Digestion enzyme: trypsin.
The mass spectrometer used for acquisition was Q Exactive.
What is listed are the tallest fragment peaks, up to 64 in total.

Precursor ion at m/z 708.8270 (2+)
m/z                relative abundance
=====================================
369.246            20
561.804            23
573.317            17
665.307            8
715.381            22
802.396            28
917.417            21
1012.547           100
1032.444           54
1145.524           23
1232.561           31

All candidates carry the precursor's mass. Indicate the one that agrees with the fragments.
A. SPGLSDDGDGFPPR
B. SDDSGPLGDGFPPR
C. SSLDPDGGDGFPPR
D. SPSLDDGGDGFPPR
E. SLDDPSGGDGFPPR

D; SPSLDDGGDGFPPR. Matching b and y ions: 3 for A, 2 for B, 4 for C, 7 for D and 3 for E.

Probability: 99%
Peak annotations: 573.317: y5 | 802.396: y8 | 917.417: y9 | 1032.444: y10 | 1145.524: y11 | 1232.561: y12 | 665.307: y13^2